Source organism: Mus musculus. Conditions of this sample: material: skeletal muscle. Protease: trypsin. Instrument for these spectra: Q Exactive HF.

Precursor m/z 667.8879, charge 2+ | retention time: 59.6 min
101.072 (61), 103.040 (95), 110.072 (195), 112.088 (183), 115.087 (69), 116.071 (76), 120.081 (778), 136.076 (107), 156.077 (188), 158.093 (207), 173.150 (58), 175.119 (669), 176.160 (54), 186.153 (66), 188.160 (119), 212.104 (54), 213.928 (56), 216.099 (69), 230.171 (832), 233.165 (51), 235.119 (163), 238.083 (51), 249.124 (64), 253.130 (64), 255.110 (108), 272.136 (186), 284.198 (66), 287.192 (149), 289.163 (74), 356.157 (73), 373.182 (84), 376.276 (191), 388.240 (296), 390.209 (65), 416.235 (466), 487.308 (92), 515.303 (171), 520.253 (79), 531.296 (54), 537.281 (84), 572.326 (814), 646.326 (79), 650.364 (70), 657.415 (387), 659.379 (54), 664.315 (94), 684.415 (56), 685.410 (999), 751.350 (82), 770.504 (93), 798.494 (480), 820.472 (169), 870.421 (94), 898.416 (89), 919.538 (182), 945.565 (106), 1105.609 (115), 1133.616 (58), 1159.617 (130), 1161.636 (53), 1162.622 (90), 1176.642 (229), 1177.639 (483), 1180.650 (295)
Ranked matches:
1. (tmt)-GEVGLLFTNR: 99%
Chemical formula: C57[13C]4H100N15[15N]O17 | Theoretical neutral mass: 1333.7557 Da | Precursor error: +4.2 ppm | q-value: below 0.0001 | Neutral mass: 1333.761 Da | Order not fixed by the main ion series: none
Fragment assignments:
685.410  b5
230.171  cleaved tag
572.326  b4
120.081  immonium F
175.119  y1
798.494  b6
416.235  b2
657.415  a5
388.240  a2
158.093  y1-NH3
272.136  y2-NH3
112.088  immonium R-NH3
919.538  y8
515.303  b3
820.472  y7
287.192  b1
945.565  b7
770.504  a6
487.308  a3
373.182  y3-NH3
537.281  y4
520.253  y4-NH3
289.163  y2
650.364  y5
216.099  int. TN
284.198  int. GLL
390.209  y3
249.124  int. FT
659.379  prec-NH3++